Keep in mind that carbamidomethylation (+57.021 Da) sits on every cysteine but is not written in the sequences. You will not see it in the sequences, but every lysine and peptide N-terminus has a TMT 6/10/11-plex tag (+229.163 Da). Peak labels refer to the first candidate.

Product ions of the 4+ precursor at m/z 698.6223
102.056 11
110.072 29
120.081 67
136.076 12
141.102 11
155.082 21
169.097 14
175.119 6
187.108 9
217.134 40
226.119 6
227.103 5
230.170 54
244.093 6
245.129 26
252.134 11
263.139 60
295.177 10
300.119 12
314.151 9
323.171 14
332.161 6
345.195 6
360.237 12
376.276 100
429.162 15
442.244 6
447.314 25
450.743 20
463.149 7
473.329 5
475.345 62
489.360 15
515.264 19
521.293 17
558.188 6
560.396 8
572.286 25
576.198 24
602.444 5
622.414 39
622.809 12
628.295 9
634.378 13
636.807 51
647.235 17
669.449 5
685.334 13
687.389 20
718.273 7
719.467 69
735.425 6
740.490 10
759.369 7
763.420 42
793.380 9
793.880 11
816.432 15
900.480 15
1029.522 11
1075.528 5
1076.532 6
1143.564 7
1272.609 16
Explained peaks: 102.056 [imm E], 110.072 [imm H], 120.081 [imm F], 136.076 [imm Y], 141.102 [int(PA-CO)], 155.082 [int(PG)], 169.097 [int(PA)], 217.134 [int(PF-CO)], 226.119 [int(GPA)], 227.103 [int(EP)], 230.170 [whole tag], 244.093 [int(EN)], 245.129 [int(PF)], 252.134 [int(PGP)], 314.151 [int(PFS-H2O)], 323.171 [int(PGPA)], 332.161 [int(PFS)], 360.237 [y4(2+)], 376.276 [y1], 450.743 [b5(2+)], 475.345 [y2], 515.264 [b6(2+)], 521.293 [b2], 572.286 [b7(2+)], 622.414 [y3], 628.295 [b8-NH3(2+)], 634.378 [b3], 636.807 [b8(2+)], 685.334 [b9(2+)], 719.467 [y4], 735.425 [a4], 763.420 [b4], 793.380 [b11-H2O(2+)], 793.880 [b11-H2O(2+) 13C], 816.432 [y13-NH3(2+)], 900.480 [b5], 1029.522 [b6], 1076.532 [b17-H2O(2+)], 1143.564 [b7], 1272.609 [b8]
Assignment: YQLEHENEPFSPGPAFPFVK
Reliability: 99%
Precursor mass error: +6.4 ppm
Explained intensity: 75%
Protein: Cytosolic 5'-nucleotidase 1A (Nt5c1a, A3KFX0)
Location: 79-98
Order taken from the database: Y1-Q2, F10-F16

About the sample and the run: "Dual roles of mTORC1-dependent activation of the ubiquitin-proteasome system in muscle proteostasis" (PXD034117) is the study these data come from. Sample: Mus musculus. Conditions of this sample: material: skeletal muscle. Digest: trypsin. Instrument used: Q Exactive HF.